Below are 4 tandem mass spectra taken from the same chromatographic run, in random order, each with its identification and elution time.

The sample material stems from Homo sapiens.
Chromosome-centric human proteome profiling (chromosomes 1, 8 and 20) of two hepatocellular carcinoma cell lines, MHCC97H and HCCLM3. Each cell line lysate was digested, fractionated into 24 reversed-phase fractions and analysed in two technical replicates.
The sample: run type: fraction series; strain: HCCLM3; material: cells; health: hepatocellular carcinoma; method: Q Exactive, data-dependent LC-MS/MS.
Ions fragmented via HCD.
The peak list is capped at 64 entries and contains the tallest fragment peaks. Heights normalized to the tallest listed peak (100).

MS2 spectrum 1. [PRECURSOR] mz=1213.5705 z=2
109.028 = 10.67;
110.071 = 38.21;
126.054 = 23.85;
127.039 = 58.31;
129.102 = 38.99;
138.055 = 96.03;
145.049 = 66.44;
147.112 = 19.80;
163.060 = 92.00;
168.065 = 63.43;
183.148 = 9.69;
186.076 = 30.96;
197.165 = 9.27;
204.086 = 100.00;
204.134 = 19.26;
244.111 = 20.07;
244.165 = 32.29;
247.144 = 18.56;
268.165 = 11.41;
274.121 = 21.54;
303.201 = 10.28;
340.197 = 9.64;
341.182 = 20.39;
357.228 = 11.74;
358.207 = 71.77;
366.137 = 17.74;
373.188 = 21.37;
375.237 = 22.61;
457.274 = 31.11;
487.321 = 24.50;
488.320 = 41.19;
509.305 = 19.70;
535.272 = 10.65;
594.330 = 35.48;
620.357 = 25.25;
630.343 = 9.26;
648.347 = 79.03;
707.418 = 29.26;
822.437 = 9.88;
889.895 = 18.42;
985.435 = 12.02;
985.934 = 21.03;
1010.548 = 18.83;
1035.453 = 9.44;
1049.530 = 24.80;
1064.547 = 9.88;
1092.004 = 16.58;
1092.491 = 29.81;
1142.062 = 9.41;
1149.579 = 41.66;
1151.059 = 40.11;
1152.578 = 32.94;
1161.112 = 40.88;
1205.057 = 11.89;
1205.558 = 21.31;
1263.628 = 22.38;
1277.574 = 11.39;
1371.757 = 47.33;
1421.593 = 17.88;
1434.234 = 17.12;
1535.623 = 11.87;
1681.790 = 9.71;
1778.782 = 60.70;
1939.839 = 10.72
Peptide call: KFVLC[Carbamidomethyl]PEC[Carbamidomethyl]ENPETDLHVNPK
Match confidence: 99%
Peak annotations: b5 at 648.347, y3 at 358.207, y15 at 1778.782, y10 at 1149.579, b4 at 488.320, y1-H2O at 129.102, Imm-H at 110.071, y5 at 594.330, y2 at 244.165, y4 at 457.274, y6 at 707.418, a5 at 620.357, b3 at 375.237, y11 at 1263.628, int VLC[Carbamidomethyl] at 373.188, precursor-NH3++ iso1 at 1205.558, b16++ iso1 at 985.934, y3-NH3 at 341.182, y1 at 147.112, y15++ at 889.895, b18++ at 1092.004, b16++ at 985.435, precursor-NH3++ at 1205.057, b3-H2O at 357.228, b10 at 1277.574, y7 at 822.437, y3-H2O at 340.197, b5-H2O at 630.343
RT (min): 34.1

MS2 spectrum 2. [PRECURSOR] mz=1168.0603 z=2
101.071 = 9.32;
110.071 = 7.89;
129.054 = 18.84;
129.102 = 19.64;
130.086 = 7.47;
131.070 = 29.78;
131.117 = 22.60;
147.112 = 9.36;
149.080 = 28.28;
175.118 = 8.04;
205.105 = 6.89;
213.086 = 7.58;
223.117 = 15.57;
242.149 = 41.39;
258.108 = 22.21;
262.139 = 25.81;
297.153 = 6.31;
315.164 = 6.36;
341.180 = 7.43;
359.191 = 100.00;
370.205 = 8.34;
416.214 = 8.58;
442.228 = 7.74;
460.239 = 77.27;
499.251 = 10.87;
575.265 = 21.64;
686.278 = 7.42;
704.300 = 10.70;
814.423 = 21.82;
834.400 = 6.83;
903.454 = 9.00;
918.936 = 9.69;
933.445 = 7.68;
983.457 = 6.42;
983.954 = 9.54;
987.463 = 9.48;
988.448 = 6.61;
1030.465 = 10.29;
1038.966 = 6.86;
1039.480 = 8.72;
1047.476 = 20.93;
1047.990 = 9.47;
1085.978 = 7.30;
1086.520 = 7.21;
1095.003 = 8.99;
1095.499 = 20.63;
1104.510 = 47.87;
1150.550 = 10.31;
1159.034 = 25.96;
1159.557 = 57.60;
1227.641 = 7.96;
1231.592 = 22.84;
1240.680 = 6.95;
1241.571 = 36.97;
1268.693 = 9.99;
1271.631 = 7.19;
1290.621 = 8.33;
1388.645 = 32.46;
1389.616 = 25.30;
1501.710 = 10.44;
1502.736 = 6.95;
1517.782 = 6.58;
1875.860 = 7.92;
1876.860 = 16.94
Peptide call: LQQESTFLFHGNKTEDTPDK
Match confidence: 99%
Peak annotations: y3 at 359.191, y4 at 460.239, precursor-NH3++ at 1159.557, y10 at 1104.510, b2 at 242.149, y11 at 1241.571, y12 at 1388.645, precursor-H2O++ at 1159.034, y2 at 262.139, b10 at 1231.592, int QE at 258.108, y5 at 575.265, y9 at 1047.476, b19++ iso1 at 1095.499, y1-H2O at 129.102, b16 iso1 at 1876.860, b4 at 499.251, y6 at 704.300, y13 at 1501.710, y9-NH3 at 1030.465, y16++ at 918.936, y17++ iso1 at 983.954, y1 at 147.112, Imm-Q at 101.071, b19++ at 1095.003, b3 at 370.205, b16 at 1875.860, Imm-H at 110.071, y4-H2O at 442.228, y8 at 933.445, int PD at 213.086, y1-NH3 at 130.086, y3-H2O at 341.180, y18-NH3++ at 1038.966, b7 at 834.400, y17++ at 983.457
RT (min): 29.7

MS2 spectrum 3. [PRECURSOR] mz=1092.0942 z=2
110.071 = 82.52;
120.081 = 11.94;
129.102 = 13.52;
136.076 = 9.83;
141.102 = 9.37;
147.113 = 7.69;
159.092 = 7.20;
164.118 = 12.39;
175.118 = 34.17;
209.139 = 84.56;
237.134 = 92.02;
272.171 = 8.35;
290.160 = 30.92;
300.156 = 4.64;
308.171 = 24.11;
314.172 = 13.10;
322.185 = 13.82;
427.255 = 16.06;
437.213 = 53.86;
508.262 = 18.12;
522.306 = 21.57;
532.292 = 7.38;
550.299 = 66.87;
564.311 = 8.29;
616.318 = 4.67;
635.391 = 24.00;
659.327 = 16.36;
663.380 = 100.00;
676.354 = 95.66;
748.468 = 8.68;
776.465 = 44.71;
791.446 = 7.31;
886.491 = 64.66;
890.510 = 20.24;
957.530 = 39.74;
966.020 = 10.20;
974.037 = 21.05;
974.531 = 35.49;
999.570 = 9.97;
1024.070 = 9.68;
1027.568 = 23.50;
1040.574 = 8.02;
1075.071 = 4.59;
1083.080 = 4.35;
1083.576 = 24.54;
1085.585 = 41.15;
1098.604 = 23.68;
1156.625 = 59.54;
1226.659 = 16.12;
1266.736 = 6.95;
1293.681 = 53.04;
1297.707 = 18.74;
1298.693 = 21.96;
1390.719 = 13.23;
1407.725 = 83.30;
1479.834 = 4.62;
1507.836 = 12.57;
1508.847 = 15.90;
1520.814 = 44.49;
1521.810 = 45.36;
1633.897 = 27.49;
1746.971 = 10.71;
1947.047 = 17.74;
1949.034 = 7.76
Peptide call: HVAELLINHAQAPIPAWFR
Match confidence: 99%
Peak annotations: b6 at 663.380, y5 at 676.354, b2 at 237.134, a2 at 209.139, y12 at 1407.725, Imm-H at 110.071, b5 at 550.299, y7 at 886.491, y10 at 1156.625, b4 at 437.213, y11 at 1293.681, y13 iso1 at 1521.810, b7 at 776.465, y13 at 1520.814, y9 at 1085.585, y8 at 957.530, y17++ iso1 at 974.531, y1 at 175.118, b3-H2O at 290.160, y14 at 1633.897, precursor-NH3++ at 1083.576, b3 at 308.171, b10 at 1098.604, b9 at 1027.568, y17++ at 974.037, b8 at 890.510, b12 at 1297.707, y3 at 508.262, y17 at 1947.047, y5-NH3 at 659.327, b11 at 1226.659, int AELL at 427.255, b14 iso1 at 1508.847, y2 at 322.185, int AEL at 314.172, b14 at 1507.836, Imm-F at 120.081, y15 at 1746.971, a9 at 999.570, a7 at 748.468, b5-H2O at 532.292, Imm-W at 159.092, int VAE at 300.156, a14 at 1479.834, precursor-H2O++ at 1083.080
RT (min): 42.6

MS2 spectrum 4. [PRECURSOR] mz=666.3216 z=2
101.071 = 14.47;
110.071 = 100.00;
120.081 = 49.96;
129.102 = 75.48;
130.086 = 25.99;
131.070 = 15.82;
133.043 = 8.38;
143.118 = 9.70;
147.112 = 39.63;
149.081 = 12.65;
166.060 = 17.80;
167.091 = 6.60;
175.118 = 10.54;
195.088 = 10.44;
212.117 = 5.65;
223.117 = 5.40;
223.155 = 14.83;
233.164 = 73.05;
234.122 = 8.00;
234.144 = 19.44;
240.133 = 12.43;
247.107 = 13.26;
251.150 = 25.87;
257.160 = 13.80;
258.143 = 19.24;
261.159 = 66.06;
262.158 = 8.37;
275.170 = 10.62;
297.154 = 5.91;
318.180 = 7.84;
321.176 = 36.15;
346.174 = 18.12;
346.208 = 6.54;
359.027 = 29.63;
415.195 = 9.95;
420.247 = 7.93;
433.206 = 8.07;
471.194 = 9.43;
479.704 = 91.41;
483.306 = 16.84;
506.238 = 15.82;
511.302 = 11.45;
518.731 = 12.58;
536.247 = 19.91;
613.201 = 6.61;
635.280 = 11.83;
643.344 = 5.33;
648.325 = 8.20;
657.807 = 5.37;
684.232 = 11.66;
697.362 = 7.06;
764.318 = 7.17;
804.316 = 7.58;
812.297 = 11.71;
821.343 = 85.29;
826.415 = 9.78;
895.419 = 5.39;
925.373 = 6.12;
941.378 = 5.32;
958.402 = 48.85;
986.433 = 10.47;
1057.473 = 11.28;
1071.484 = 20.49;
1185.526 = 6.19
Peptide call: FLLHGEEC[Carbamidomethyl]AQK
Match confidence: 99%
Peak annotations: Imm-H at 110.071, y8++ at 479.704, y7 at 821.343, y1-H2O at 129.102, a2 at 233.164, b2 at 261.159, Imm-F at 120.081, y8 at 958.402, y1 at 147.112, y1-NH3 at 130.086, int LH at 251.150, y9 at 1071.484, y9++ at 536.247, y2-NH3 at 258.143, a4 at 483.306, y4 at 506.238, int LH-CO at 223.155, Imm-Q at 101.071, y2-H2O at 257.160, y5 at 635.280, b4 at 511.302, b9 at 1057.473, y2 at 275.170, b8 at 986.433, int HG at 195.088, y8-NH3++ at 471.194, Imm-C(cam) at 133.043, y7-NH3 at 804.316, y6 at 764.318, b6 at 697.362, int HG-CO at 167.091, y3 at 346.208, b10 at 1185.526, precursor-NH3++ at 657.807, y8-NH3 at 941.378
RT (min): 23.8